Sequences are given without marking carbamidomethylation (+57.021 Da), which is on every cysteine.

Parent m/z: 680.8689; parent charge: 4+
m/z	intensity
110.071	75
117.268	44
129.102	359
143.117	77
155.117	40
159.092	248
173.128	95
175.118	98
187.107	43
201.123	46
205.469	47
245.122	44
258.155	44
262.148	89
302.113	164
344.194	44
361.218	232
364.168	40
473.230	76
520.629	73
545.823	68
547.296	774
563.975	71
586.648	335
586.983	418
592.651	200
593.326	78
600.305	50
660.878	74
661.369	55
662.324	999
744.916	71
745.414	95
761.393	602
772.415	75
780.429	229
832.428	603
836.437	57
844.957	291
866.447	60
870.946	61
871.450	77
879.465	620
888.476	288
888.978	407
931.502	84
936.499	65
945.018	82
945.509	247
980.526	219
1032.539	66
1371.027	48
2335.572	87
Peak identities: immonium H = 110.071, immonium W = 159.092, int SL-CO = 173.128, y1 = 175.118, int VS = 187.107, int SL = 201.123, y2-NH3 = 245.122, y2 = 262.148, int DW = 302.113, b3 = 344.194, y3 = 361.218, b4 = 473.230, b14^3 = 520.629, y4 = 547.296, b16^3 = 592.651, b11^2 = 660.878, y5 = 662.324, b13^2 = 744.916, b13^2+i = 745.414, y6 = 761.393, b14^2 = 780.429, y7 = 832.428, b15-NH3^2 = 836.437, b15^2 = 844.957, b16-H2O^2 = 879.465, b16^2 = 888.476, b16^2+i = 888.978, b17-NH3^2 = 936.499, b17^2 = 945.018, y8 = 945.509, b18^2 = 980.526, y9 = 1032.539
Proposed sequence: TNKETIINHRLPAAESLAVDWVSR
Probability correct: 99%
Calculated mass: 2719.4406 Da | Precursor mass error: +2.2 ppm | Explained intensity: 77% | Bond coverage: 14 of 23 | Measured neutral mass: 2719.446 Da | Stretches of unproven order: T1-K3, T5-L11, P12-A13

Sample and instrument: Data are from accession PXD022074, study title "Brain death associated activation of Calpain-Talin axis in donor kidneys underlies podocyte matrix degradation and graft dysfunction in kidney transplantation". Biological source: Homo sapiens. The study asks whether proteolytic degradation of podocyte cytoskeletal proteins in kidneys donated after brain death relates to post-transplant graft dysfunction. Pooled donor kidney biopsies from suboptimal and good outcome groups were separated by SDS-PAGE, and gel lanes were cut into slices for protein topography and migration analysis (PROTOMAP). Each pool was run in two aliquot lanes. Biopsies homogenised in RIPA with inhibitors; pools of five per outcome separated by SDS-PAGE, lanes cut into horizontal slices, in-gel reduction, alkylation and trypsin digestion; nano-UHPLC-MS/MS on Q Exactive HF, label-free. Recorded for this sample: run type: fraction series; material: kidney cortex biopsy, pooled; fraction: gel slice 01. The protein sample was treated with trypsin for digestion. Measured on Q Exactive HF.